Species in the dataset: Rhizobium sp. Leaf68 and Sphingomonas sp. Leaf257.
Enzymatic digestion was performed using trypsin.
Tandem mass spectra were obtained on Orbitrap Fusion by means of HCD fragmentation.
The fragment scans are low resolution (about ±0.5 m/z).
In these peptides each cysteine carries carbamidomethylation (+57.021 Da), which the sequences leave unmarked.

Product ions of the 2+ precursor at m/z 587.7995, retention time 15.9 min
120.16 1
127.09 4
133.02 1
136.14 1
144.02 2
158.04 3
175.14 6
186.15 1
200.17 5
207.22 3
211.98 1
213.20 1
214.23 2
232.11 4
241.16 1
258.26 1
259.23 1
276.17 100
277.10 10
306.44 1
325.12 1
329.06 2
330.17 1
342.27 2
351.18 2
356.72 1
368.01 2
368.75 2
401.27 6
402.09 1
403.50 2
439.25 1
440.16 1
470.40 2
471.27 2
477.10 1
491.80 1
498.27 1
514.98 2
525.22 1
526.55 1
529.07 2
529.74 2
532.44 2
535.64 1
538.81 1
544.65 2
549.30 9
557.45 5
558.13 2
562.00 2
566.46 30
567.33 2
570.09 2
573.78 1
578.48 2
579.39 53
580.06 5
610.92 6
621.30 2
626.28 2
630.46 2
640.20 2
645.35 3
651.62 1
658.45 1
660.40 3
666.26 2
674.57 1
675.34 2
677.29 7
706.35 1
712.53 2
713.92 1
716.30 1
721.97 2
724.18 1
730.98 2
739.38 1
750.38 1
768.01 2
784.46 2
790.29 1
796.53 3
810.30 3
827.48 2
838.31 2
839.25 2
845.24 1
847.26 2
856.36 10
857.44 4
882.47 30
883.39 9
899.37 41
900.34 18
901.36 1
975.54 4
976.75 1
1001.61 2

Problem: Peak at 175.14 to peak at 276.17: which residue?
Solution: The interval measures 101.03 and matches threonine (T), residue mass 101.05.

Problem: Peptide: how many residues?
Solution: It has 10 residues.

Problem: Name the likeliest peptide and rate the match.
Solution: [Carbamyl]-RGQIQGTDTR - high

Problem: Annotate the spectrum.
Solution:
y1-NH3	158.04
y1	175.14
b1	200.17
y2	276.17
y5	549.30
y6-NH3	660.40
y6	677.29
b8-NH3	882.47
b8-NH3 M+1	883.39
b8	899.37
b8 M+1	900.34
y9	975.54

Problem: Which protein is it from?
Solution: Elongation factor G (fusA, A0A147J999, Sphingomonas sanguinis), residues 627 to 636.

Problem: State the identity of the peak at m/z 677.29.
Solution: m/z 677.29 is identified as y6, representing the last 6 residues (QGTDTR), charge 1+.

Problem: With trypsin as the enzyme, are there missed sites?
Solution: The missed-cleavage count is 1, with no cut after R1.